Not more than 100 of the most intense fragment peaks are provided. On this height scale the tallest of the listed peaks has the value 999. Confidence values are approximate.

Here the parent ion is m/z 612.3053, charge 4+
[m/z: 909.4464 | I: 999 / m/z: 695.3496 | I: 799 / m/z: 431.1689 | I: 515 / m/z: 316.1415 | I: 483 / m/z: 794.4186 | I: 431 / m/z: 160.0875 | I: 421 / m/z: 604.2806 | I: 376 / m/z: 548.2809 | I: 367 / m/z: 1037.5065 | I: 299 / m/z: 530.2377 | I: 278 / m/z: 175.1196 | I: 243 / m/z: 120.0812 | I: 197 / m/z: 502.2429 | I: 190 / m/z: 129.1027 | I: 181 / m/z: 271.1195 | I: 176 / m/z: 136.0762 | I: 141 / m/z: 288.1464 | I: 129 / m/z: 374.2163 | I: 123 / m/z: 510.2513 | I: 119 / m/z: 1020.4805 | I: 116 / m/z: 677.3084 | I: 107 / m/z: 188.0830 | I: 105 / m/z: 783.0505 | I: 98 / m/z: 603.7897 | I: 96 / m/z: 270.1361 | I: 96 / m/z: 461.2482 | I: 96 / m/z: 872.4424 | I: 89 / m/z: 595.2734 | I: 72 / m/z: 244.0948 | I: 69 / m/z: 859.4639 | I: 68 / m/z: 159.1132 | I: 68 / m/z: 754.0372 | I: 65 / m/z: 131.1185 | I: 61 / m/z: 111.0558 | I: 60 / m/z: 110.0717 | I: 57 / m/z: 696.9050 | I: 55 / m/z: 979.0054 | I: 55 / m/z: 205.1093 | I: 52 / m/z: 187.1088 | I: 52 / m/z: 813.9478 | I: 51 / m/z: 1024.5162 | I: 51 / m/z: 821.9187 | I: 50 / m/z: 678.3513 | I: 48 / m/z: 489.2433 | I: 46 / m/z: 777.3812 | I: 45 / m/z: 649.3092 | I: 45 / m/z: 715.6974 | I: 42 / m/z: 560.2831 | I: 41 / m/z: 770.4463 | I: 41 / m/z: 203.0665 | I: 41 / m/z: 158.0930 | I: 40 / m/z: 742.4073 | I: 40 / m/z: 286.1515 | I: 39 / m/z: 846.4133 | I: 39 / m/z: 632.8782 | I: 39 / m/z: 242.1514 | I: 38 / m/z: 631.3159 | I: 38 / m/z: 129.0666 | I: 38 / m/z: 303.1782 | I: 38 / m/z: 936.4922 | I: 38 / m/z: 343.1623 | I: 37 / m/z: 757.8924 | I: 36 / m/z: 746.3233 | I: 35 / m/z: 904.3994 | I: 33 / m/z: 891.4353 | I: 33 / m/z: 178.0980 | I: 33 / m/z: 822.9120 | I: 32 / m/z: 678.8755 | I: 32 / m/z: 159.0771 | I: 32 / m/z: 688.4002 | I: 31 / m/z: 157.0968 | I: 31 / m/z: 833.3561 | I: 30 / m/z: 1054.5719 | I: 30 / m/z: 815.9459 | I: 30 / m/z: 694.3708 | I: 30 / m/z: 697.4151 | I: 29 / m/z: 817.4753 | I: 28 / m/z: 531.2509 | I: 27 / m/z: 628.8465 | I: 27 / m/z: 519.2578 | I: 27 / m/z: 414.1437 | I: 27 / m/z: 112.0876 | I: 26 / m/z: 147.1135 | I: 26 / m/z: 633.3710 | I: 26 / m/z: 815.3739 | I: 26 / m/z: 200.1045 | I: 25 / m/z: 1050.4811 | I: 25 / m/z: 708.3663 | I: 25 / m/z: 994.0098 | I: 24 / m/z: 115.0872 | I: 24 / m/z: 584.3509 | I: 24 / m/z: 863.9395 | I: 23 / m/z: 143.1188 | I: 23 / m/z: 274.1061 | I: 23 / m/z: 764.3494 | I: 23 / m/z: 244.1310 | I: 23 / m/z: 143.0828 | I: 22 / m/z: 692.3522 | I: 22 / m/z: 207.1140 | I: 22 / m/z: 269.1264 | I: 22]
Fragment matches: imm. R-NH3 112.0876, y1-NH3 158.0930, a2 159.1132, y1 175.1196, b2 187.1088, y2-NH3 286.1515, y2 303.1782, b7-H2O^2+ 343.1623, y3 374.2163, y4 489.2433, y16^3+ 548.2809, y5 560.2831, y6 631.3159, y21^3+ 715.6974, y22^3+ 754.0372, y15^2+ 757.8924, y23^3+ 783.0505, y16^2+ 821.9187, y9 846.4133, y17-NH3^2+ 863.9395, y17^2+ 872.4424, y18^2+ 936.4922, y19^2+ 994.0098
Interpretation: VSDASDKTQQAERALGSAAADAQR (near certain, 99%)
Mass error: +3.1 ppm | Intensity explained: 17% | Source protein: Laminin subunit gamma-2 (LAMC2, Q13753) | Protein's organism: Homo sapiens | Residues whose order the peaks leave open: A4-S5, Q10-L15, G16-A18

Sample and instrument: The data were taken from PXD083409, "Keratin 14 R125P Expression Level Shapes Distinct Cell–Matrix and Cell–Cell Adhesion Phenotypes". Species of origin: Homo sapiens. Sample conditions: material: integrin adhesion complexes from keratinocytes; time: 72 h culture; extract: DTBP-crosslinked integrin adhesion complex isolation, in-gel trypsin digestion. The digesting enzyme was trypsin. The instrument used was Q Exactive HF.